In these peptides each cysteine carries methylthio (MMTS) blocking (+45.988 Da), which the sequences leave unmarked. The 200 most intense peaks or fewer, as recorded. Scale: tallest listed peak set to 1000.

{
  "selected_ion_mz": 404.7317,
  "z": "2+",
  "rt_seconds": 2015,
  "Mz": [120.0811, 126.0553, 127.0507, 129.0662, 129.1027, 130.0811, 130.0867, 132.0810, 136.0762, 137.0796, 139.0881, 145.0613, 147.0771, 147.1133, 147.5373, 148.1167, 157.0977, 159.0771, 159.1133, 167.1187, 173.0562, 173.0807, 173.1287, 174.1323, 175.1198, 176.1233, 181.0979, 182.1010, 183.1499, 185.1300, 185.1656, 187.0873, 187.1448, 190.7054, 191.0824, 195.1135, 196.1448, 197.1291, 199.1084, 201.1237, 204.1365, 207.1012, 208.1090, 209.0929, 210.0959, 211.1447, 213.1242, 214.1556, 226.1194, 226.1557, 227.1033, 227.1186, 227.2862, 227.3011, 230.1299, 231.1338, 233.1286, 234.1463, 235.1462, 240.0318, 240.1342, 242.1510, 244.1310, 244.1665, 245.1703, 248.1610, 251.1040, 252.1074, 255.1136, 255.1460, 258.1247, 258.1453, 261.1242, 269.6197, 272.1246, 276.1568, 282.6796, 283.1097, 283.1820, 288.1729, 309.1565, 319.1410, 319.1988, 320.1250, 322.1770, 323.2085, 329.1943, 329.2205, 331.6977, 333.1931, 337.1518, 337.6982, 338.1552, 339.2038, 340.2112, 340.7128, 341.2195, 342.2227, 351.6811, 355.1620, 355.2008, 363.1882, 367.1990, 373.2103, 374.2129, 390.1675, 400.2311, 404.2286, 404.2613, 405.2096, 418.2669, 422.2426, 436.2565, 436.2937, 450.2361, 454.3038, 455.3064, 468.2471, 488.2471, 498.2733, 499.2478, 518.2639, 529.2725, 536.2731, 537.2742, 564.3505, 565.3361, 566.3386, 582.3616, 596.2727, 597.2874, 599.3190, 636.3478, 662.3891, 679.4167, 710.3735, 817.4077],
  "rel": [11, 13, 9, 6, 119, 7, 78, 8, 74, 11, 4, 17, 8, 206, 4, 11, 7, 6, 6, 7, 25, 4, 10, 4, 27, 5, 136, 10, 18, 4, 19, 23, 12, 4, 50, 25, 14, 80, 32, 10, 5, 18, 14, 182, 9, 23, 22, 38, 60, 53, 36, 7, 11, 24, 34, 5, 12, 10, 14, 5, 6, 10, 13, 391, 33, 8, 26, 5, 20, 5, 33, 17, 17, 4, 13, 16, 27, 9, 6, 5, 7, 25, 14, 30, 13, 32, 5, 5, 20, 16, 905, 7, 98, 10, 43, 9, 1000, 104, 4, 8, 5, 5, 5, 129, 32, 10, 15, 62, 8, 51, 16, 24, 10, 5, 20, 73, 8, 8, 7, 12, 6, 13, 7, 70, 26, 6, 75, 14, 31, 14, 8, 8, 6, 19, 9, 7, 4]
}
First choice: EPQLPPK
Estimated confidence: 99%
Explained intensity: 69%
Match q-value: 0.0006
Residues the ladder does not order: none
Fragment annotation: y1-H2O (129.1027) | y1-NH3 (130.0867) | y1 (147.1133) | y1 isotope (148.1167) | internal PP-CO (167.1187) | internal LP-CO (183.1499) | internal PP (195.1135) | a2 (199.1084) | b2-H2O (209.0929) | b2-H2O isotope (210.0959) | internal LP (211.1447) | internal QL-CO (214.1556) | internal PQ (226.1194) | y2-H2O (226.1557) | b2 (227.1033) | internal QL (242.1510) | y2 (244.1665) | y2 isotope (245.1703) | y3-H2O (323.2085) | y6-NH3 2+ (331.6977) | b3-H2O (337.1518) | b3-H2O isotope (338.1552) | internal PQL (339.2038) | y6 2+ (340.2112) | y6 2+ isotope (340.7128) | y3 (341.2195) | y3 isotope (342.2227) | b3 (355.1620) | internal PQLP (436.2565) | y4-H2O (436.2937) | b4-H2O (450.2361) | y4 (454.3038) | y4 isotope (455.3064) | b4 (468.2471) | y5-NH3 (565.3361) | y5-NH3 isotope (566.3386) | y5 (582.3616) | y6-NH3 (662.3891) | y6 (679.4167)

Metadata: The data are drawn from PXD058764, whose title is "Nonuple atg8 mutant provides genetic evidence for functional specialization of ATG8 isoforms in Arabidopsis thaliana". The analysed material came from Arabidopsis thaliana. Sample conditions: strain: Col-0; material: seedlings, 7-day-old; extract: streptavidin pull-down of biotinylated proteins, on-bead trypsin digest. Digest: trypsin. Measured on Orbitrap Exploris 480 (HCD).